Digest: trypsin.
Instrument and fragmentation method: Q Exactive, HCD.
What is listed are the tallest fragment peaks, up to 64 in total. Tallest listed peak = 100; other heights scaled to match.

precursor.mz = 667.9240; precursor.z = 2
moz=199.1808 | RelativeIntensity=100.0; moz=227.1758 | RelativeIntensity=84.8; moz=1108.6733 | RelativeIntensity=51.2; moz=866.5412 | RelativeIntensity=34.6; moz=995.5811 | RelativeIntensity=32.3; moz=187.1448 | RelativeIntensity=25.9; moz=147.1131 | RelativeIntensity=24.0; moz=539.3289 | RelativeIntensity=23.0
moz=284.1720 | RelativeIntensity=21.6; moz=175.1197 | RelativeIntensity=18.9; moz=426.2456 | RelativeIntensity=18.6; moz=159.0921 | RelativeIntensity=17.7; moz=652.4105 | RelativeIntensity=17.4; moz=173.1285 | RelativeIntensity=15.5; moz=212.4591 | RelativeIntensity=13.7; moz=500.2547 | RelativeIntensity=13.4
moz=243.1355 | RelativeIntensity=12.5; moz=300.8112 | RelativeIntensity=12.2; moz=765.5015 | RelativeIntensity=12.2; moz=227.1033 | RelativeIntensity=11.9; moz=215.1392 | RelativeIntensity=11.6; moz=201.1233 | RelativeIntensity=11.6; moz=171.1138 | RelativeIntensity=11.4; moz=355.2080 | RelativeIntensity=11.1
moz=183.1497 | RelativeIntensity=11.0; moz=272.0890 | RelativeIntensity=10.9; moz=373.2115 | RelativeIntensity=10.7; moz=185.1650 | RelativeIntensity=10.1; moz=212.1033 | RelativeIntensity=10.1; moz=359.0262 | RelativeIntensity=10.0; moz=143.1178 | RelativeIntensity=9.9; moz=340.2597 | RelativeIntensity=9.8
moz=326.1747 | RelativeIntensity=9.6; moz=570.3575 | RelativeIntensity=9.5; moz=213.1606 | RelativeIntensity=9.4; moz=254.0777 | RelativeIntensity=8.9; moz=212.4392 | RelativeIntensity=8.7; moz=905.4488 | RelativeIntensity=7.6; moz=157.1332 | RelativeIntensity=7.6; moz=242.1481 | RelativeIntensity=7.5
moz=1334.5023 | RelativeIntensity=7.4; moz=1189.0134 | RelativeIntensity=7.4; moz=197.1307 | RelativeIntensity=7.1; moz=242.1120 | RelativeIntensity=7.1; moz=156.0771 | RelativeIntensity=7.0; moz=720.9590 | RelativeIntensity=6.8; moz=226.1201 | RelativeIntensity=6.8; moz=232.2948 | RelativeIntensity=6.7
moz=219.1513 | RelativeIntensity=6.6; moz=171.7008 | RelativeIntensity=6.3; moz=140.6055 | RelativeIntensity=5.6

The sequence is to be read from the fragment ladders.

From precursor m/z 667.9240 and charge 2+, the neutral mass comes to 1333.833 Da.

From the C-terminus, the y series, with water plus one proton (19.018) as its origin:
y1 147.1131: +128.0953 = K
y2 284.1720: +137.0589 = H
y3 355.2080: +71.0360 = A
y4 426.2456: +71.0376 = A
y5 539.3289: +113.0833 = L/I
y6 652.4105: +113.0816 = L/I
y7 765.5015: +113.0910 = L/I
y8 866.5412: +101.0397 = T
y9 995.5811: +129.0399 = E
y10 1108.6733: +113.0922 = L/I
From the final y ion to the whole peptide (MH+): 226.17 = perhaps L/I + L/I

Take a proton (1.007) as the start and read the b series from the N-terminus:
b2 227.1758: +226.1685 = perhaps L/I + L/I
b3 340.2597: +113.0839 = L/I
b5 570.3575: +230.0978 = a gap, perhaps E + T, or M + V

Sequence with mass gaps: [gap 226.1685]LETLLLAAHK. I and L are not distinguished.

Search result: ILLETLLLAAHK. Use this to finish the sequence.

IL accounts for the 226.1685 gap (calc. 226.168).
Whole peptide: calculated 1333.833 Da, measured 1333.833.

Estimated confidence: 99%
Labelled peaks: 147.1131 is y1, 284.1720 is y2, 355.2080 is y3, 426.2456 is y4, 539.3289 is y5, 652.4105 is y6, 765.5015 is y7, 866.5412 is y8, 995.5811 is y9, 1108.6733 is y10, 227.1758 is b2, 340.2597 is b3, 570.3575 is b5, 199.1808 is a2, 187.1448 is int TL-28, 197.1307 is int TL-18, 215.1392 is int TL, 243.1355 is int LE